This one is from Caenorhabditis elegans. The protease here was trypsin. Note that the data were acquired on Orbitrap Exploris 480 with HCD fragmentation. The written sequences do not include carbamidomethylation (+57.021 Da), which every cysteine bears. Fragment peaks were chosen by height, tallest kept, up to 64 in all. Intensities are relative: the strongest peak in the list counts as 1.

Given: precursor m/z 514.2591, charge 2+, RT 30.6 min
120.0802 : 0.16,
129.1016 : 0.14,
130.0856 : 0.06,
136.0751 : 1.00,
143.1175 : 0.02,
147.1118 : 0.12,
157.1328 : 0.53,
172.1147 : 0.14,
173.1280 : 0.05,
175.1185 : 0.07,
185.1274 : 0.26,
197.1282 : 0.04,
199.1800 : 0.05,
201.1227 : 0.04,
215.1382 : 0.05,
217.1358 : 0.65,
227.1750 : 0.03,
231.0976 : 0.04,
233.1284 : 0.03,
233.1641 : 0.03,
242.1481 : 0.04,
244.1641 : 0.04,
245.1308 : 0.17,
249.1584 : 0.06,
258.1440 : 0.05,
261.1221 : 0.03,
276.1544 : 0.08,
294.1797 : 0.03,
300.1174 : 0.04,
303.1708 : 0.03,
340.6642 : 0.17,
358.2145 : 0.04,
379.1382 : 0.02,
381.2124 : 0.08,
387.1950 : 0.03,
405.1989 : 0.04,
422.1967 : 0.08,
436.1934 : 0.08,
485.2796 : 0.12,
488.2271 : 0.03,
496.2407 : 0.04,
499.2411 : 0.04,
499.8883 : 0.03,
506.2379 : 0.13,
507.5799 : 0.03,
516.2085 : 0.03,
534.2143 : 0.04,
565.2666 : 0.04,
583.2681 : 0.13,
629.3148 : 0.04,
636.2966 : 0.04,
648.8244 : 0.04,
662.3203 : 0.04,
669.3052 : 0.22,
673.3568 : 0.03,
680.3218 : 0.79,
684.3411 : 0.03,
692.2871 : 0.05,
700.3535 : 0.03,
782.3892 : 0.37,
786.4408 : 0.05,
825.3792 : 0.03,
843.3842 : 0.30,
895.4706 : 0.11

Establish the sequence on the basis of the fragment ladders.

Precursor at m/z 514.2591 and 2+, hence neutral mass 1026.504 Da.

Beginning at water plus a proton (19.018), read the y ions from the C-terminus:
y1 147.1118: +128.0940 = K
y2 294.1797: +147.0679 = F
y3 381.2124: +87.0327 = S
y4 496.2407: +115.0283 = D
y5 583.2681: +87.0274 = S
y6 680.3218: +97.0537 = P
y7 843.3842: +163.0624 = Y
Between the last y ion and the whole peptide (MH+): 184.13 = a mass that would fit A + L/I

Reading, N- to C-terminus: {184.13}YPSDSFK (unresolved stretches are given as masses).

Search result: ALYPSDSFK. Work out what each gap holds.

184.13 = AL (calculated 184.121)
The peptide's calculated mass is 1026.502 Da.

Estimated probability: 0.99
Assignments: 120.0802 -> Imm-F, 129.1016 -> y1-H2O, 130.0856 -> y1-NH3, 136.0751 -> Imm-Y, 147.1118 -> y1, 157.1328 -> a2, 185.1274 -> b2, 233.1284 -> YP-CO internal, 261.1221 -> YP internal, 294.1797 -> y2, 300.1174 -> PSD internal, 340.6642 -> y6++, 381.2124 -> y3, 422.1967 -> y7++, 496.2407 -> y4, 534.2143 -> PSDSF internal, 583.2681 -> y5, 680.3218 -> y6, 825.3792 -> y7-H2O, 843.3842 -> y7